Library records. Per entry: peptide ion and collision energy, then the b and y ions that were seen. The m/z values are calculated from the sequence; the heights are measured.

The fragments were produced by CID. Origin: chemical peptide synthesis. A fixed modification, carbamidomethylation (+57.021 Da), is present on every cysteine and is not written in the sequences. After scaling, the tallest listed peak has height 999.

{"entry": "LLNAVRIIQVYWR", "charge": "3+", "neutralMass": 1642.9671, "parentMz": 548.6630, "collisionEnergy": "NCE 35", "mz": [175.119, 181.103, 227.175, 262.634, 312.169, 334.216, 341.218, 361.198, 390.758, 412.255, 432.740, 447.300, 489.282, 511.324, 511.329, 524.262, 560.864, 567.333, 616.867, 623.330, 642.395, 652.385, 667.425, 709.407, 735.435, 751.389, 765.949, 780.509, 864.473, 893.593, 977.557, 1021.652, 1120.720, 1283.783], "intensity": [16, 1, 79, 5, 8, 16, 25, 13, 17, 40, 18, 38, 12, 99, 99, 77, 21, 53, 98, 51, 16, 134, 15, 999, 11, 78, 66, 38, 10, 17, 3, 2, 2, 1], "label": ["y1", "y2++", "b2", "y3++", "y4++", "b6++", "b3", "y2", "b7++", "b4", "y6++", "b8++", "y7++", "b5", "b9++", "y3", "b10++", "y8++", "y9++", "y4", "b11++", "y10++", "b6", "y11++", "b12++", "y5", "y12++", "b7", "y6", "b8", "y7", "b9", "b10", "b11"]}

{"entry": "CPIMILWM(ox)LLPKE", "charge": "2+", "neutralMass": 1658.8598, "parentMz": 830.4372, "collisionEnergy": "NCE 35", "mz": [258.091, 276.155, 371.175, 373.208, 466.749, 486.292, 502.215, 523.291, 599.376, 615.299, 645.353, 728.383, 746.412, 750.422, 914.463, 932.491, 1045.575, 1061.498, 1158.659, 1174.582, 1287.666, 1289.700, 1384.719, 1402.784], "intensity": [22, 83, 123, 929, 12, 269, 152, 33, 175, 79, 66, 213, 183, 109, 66, 144, 144, 67, 113, 373, 999, 433, 29, 29], "label": ["b2", "y2", "b3", "y3", "y7++", "y4", "b4", "y8++", "y5", "b5", "y10++", "b6", "y6", "y12++", "b7", "y7", "y8", "b8", "y9", "b9", "b10", "y10", "b11", "y11"]}

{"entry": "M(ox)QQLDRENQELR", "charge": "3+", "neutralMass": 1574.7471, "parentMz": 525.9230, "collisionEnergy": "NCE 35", "mz": [175.119, 209.126, 273.156, 276.101, 288.203, 330.177, 394.690, 394.698, 404.160, 417.246, 459.211, 472.749, 516.232, 517.244, 530.263, 545.304, 580.262, 586.805, 632.271, 644.783, 650.834, 659.347, 714.863, 788.372, 788.390, 917.415, 944.491, 1031.458, 1059.518, 1172.602, 1288.559], "intensity": [27, 2, 5, 141, 304, 12, 40, 40, 111, 97, 50, 290, 90, 78, 200, 75, 54, 760, 38, 137, 999, 65, 120, 40, 40, 9, 1, 8, 1, 1, 1], "label": ["y1", "y3++", "y4++", "b2", "y2", "y5++", "b6++", "y6++", "b3", "y3", "b7++", "y7++", "b8++", "b4", "y8++", "y4", "b9++", "y9++", "b5", "b10++", "y10++", "y5", "y11++", "b6", "y6", "b7", "y7", "b8", "y8", "y9", "b10"]}

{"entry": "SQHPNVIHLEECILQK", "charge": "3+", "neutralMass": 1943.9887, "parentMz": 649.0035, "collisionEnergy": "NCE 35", "mz": [216.098, 225.608, 251.173, 275.171, 331.189, 332.164, 353.157, 388.255, 395.710, 450.210, 457.236, 460.231, 501.340, 513.778, 516.773, 564.253, 585.303, 641.845, 642.820, 661.370, 663.321, 691.379, 722.836, 748.401, 776.405, 779.378, 790.413, 796.927, 835.920, 865.456, 899.949, 913.464, 919.455, 929.486, 1026.548, 1032.539, 1155.591, 1169.598, 1282.682, 1284.633, 1381.751, 1444.664, 1495.794, 1557.748, 1592.846, 1670.832], "intensity": [23, 1, 11, 13, 5, 4, 72, 24, 3, 4, 78, 4, 12, 44, 17, 14, 76, 11, 8, 30, 31, 15, 48, 45, 85, 96, 70, 999, 51, 386, 76, 34, 123, 10, 6, 108, 2, 52, 14, 6, 4, 1, 9, 1, 1, 1], "label": ["b2", "b4++", "y4++", "y2", "y5++", "b6++", "b3", "y3", "y6++", "b4", "b8++", "y7++", "y4", "b9++", "y8++", "b5", "y9++", "y10++", "b11++", "y5", "b6", "y11++", "b12++", "y12++", "b7", "b13++", "y6", "y13++", "b14++", "y14++", "b15++", "b8", "y7", "y15++", "b9", "y8", "b10", "y9", "y10", "b11", "y11", "b12", "y12", "b13", "y13", "b14"]}

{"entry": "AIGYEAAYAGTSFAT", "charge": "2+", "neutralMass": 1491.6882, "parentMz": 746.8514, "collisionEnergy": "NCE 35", "mz": [242.150, 338.171, 405.213, 425.203, 526.251, 534.256, 583.272, 605.293, 654.309, 676.330, 817.373, 839.393, 888.410, 910.430, 959.447, 967.452, 1068.500, 1088.490, 1155.532, 1251.553, 1302.600, 1308.574, 1373.637], "intensity": [16, 36, 37, 84, 74, 133, 430, 170, 911, 742, 621, 999, 167, 669, 131, 140, 280, 49, 69, 11, 114, 16, 41], "label": ["b3", "y3", "b4", "y4", "y5", "b5", "y6", "b6", "y7", "b7", "y8", "b8", "y9", "b9", "y10", "b10", "b11", "y11", "b12", "y12", "b13", "y13", "b14"]}

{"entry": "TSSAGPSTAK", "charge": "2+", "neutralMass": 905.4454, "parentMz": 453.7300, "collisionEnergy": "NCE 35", "mz": [147.113, 189.087, 218.150, 252.145, 276.119, 316.174, 319.198, 347.156, 359.690, 403.206, 404.178, 406.230, 503.282, 560.304, 631.341, 689.310, 718.373, 805.405], "intensity": [46, 296, 34, 56, 85, 20, 20, 73, 226, 48, 112, 255, 207, 318, 235, 37, 999, 68], "label": ["y1", "b2", "y2", "y5++", "b3", "y7++", "y3", "b4", "y8++", "y9++", "b5", "y4", "y5", "y6", "y7", "b8", "y8", "y9"]}

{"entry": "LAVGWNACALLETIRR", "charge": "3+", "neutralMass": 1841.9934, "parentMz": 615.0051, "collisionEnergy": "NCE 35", "mz": [175.119, 185.128, 273.180, 284.197, 331.220, 341.218, 394.243, 444.304, 450.785, 486.303, 527.298, 545.352, 566.319, 601.837, 641.341, 658.859, 674.394, 712.378, 787.478, 834.948, 865.462, 872.408, 900.562, 943.445, 971.600, 1056.530, 1131.630, 1298.656, 1502.790], "intensity": [5, 227, 6, 212, 7, 109, 16, 11, 28, 40, 147, 32, 126, 332, 33, 999, 17, 31, 16, 27, 764, 14, 8, 10, 7, 7, 3, 1, 1], "label": ["y1", "b2", "y4++", "b3", "y2", "b4", "y6++", "y3", "y7++", "y8++", "b5", "y4", "y9++", "y10++", "b6", "y11++", "y5", "b7", "y6", "b15++", "y15++", "b8", "y7", "b9", "y8", "b10", "y9", "b12", "y12"]}

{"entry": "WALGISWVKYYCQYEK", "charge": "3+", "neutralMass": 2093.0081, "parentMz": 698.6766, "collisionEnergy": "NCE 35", "mz": [220.113, 258.124, 276.155, 284.142, 364.158, 371.208, 428.229, 439.219, 445.689, 521.298, 527.221, 541.313, 567.277, 591.268, 602.829, 628.345, 640.803, 684.361, 727.308, 733.842, 764.376, 777.358, 814.425, 828.406, 833.900, 862.411, 890.371, 909.937, 913.493, 918.953, 954.472, 974.459, 1041.588, 1053.435, 1181.530, 1204.651], "intensity": [1, 91, 14, 17, 2, 47, 101, 17, 18, 11, 38, 59, 107, 53, 243, 46, 68, 91, 56, 20, 13, 235, 10, 15, 104, 462, 39, 20, 46, 999, 204, 39, 12, 59, 7, 2], "label": ["y3++", "b2", "y2", "y4++", "y5++", "b3", "b4", "y3", "y6++", "b9++", "y7++", "b5", "y4", "y8++", "b10++", "b6", "y9++", "b11++", "y5", "y10++", "b12++", "y11++", "b7", "b13++", "y12++", "y13++", "y6", "b14++", "b8", "y14++", "y15++", "b15++", "b9", "y7", "y8", "b10"]}

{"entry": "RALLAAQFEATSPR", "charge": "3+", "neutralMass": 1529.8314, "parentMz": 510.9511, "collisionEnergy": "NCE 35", "mz": [171.118, 175.119, 227.660, 228.146, 230.629, 263.179, 266.148, 272.172, 298.698, 330.669, 341.230, 359.204, 362.727, 404.203, 436.261, 454.314, 460.251, 468.233, 500.782, 525.351, 531.289, 536.301, 586.825, 595.812, 596.388, 630.341, 652.354, 660.331, 678.867, 687.872, 724.446, 807.400, 871.515, 935.458, 1000.557, 1006.495, 1071.595], "intensity": [12, 22, 9, 5, 3, 12, 12, 362, 274, 49, 25, 779, 310, 391, 487, 103, 748, 92, 921, 336, 830, 574, 999, 12, 224, 227, 25, 410, 21, 3, 567, 356, 95, 14, 31, 5, 6], "label": ["b3++", "y1", "b4++", "b2", "y4++", "b5++", "y5++", "y2", "b6++", "y6++", "b3", "y3", "b7++", "y7++", "b8++", "b4", "y4", "y8++", "b9++", "b5", "y5", "b10++", "b11++", "y11++", "b6", "b12++", "y12++", "y6", "b13++", "y13++", "b7", "y7", "b8", "y8", "b9", "y9", "b10"]}

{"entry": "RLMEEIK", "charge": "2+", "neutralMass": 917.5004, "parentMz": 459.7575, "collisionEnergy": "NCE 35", "mz": [147.113, 260.197, 265.641, 270.192, 325.165, 330.163, 381.707, 386.705, 389.239, 401.233, 518.282, 530.276, 649.323, 659.318, 762.407, 772.402], "intensity": [98, 472, 1, 7, 1, 3, 3, 1, 35, 22, 5, 137, 9, 999, 16, 344], "label": ["y1", "y2", "b4++", "b2", "y5++", "b5++", "y6++", "b6++", "y3", "b3", "y4", "b4", "y5", "b5", "y6", "b6"]}

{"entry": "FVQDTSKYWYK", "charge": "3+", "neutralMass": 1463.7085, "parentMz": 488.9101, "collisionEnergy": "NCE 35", "mz": [147.113, 247.144, 310.176, 330.163, 375.203, 394.211, 403.706, 437.727, 496.255, 545.764, 578.277, 591.277, 609.793, 659.319, 659.327, 659.809, 678.309, 787.414, 806.404, 874.446, 969.468, 975.493, 1090.520, 1155.547], "intensity": [2, 164, 7, 6, 16, 12, 5, 13, 9, 108, 3, 8, 999, 295, 295, 295, 3, 9, 3, 3, 1, 6, 1, 1], "label": ["y1", "b2", "y2", "y4++", "b3", "y5++", "b7++", "y6++", "y3", "y8++", "b9++", "b5", "y9++", "y4", "y10++", "b10++", "b6", "y5", "b7", "y6", "b8", "y7", "y8", "b9"]}

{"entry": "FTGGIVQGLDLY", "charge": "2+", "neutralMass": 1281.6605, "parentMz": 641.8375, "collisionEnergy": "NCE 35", "mz": [182.081, 249.123, 295.165, 306.145, 363.166, 410.192, 476.250, 523.276, 575.319, 580.298, 703.377, 708.356, 760.399, 807.425, 873.483, 920.509, 977.530, 988.510, 1034.552, 1101.594, 1135.599], "intensity": [96, 18, 178, 1, 49, 286, 557, 73, 764, 481, 562, 974, 42, 820, 639, 22, 15, 557, 7, 999, 5], "label": ["y1", "b2", "y2", "b3", "b4", "y3", "b5", "y4", "b6", "y5", "b7", "y6", "b8", "y7", "b9", "y8", "y9", "b10", "y10", "b11", "y11"]}